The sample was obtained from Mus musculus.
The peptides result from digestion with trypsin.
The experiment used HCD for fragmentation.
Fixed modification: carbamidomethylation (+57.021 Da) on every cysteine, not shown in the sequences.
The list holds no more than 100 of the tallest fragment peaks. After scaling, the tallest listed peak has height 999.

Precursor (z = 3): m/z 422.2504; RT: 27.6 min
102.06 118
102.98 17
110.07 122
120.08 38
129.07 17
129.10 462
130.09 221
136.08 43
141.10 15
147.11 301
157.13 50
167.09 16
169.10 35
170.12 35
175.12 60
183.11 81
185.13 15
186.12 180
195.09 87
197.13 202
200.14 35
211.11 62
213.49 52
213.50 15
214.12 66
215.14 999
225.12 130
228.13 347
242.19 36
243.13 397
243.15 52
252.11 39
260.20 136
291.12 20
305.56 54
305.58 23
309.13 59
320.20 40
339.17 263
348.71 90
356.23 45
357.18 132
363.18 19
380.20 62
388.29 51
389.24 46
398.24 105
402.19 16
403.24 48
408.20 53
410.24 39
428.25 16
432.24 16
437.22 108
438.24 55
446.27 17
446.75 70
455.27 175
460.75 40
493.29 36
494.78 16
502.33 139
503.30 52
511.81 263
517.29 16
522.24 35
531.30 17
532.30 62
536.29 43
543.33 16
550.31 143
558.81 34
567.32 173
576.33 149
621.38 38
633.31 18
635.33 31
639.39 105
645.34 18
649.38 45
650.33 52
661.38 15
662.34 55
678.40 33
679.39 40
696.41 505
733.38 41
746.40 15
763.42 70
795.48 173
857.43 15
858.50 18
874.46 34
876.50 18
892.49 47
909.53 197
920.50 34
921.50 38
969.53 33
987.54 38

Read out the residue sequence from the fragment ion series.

Charge 3+ and m/z 422.2504 put the neutral mass of the precursor at 1263.729 Da.

y series | from C-terminus | start H2O + H+ (19.018):
y1 147.11: +128.09 = K
y2 260.20: +113.09 = L/I
y3 388.29: +128.09 = K
y4 502.33: +114.04 = N
y5 639.39: +137.06 = H
y6 696.41: +57.02 = G
y7 795.48: +99.07 = V
y8 909.53: +114.05 = N
Gap between the last y ion and the whole peptide (MH+): 355.21 = unidentified residues

Result: {355.21}NVGHNKLK, incomplete where a mass is shown. Leu and Ile weigh the same, so both are written L.

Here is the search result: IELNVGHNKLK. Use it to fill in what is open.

Gap 355.21 -> IEL (355.211)
Total: 1263.730 Da calculated, 1263.729 Da from the precursor.

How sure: firm, 99%
Marked peaks:
mz,ion
147.11,y1
260.20,y2
388.29,y3
502.33,y4
639.39,y5
320.20,y5^2
696.41,y6
348.71,y6^2
795.48,y7
398.24,y7^2
909.53,y8
455.27,y8^2
511.81,y9^2
576.33,y10^2
243.13,b2
129.10,y1-H2O
130.09,y1-NH3
242.19,y2-H2O
679.39,y6-NH3
892.49,y8-NH3
446.75,y8-NH3^2
503.30,y9-NH3^2
567.32,y10-H2O^2
225.12,b2-H2O
987.54,b9-H2O
215.14,a2
167.09,int GH-CO
186.12,int NV-CO
195.09,int GH
200.14,int LN-CO
214.12,int NV
228.13,int LN
243.15,int NK
252.11,int HN
309.13,int GHN
339.17,int ELN-H2O
356.23,int NKL
357.18,int ELN
380.20,int HNK
408.20,int NVGH
437.22,int GHNK
493.29,int HNKL
102.06,imm(E)
110.07,imm(H)